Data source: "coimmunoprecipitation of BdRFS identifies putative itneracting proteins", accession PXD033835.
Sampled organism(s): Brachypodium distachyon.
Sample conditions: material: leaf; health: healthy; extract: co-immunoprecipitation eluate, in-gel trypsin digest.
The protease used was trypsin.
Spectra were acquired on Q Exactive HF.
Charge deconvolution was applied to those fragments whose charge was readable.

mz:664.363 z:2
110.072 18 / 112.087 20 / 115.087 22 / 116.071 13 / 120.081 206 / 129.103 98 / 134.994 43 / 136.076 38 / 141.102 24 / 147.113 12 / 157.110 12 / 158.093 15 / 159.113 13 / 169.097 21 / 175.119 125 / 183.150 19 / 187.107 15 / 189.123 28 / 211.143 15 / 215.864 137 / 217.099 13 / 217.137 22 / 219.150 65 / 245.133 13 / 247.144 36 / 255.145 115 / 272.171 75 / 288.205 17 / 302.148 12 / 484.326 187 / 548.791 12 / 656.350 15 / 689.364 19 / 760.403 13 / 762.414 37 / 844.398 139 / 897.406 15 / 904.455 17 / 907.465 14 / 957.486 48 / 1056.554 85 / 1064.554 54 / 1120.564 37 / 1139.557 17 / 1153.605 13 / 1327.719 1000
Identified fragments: imm(R-NH3) at 112.087 | imm(F) at 120.081 | imm(Y) at 136.076 | y(1)-H2O at 157.110 | y(1)-NH3 at 158.093 | y(1) at 175.119 | a(2) at 219.150 | b(2) at 247.144 | y(2)-NH3 at 255.145 | y(2) at 272.171 | y(4) at 484.326 | y(6) at 762.414 | b(6) at 844.398 | b(7) at 957.486 | b(8) at 1056.554 | y(8)-NH3 at 1064.554 | b(9) at 1153.605 | precursor at 1327.719
Sequence: FVYRYDIVPR - very strong
Modifications: none | Elemental formula: C64H94N16O15 | Calculated mass: 1326.7085 Da | Share of listed intensity explained: 76% | Backbone bonds with an ion: 6 of 9 | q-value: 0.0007 | Source protein: Fungal lipase-type domain-containing protein (LOC100843563, I1HLP5) | Organism: Brachypodium distachyon | Neutral mass: 1326.711 Da | Residues the ladder does not order: F1-V2, Y3-R4, Y5-D6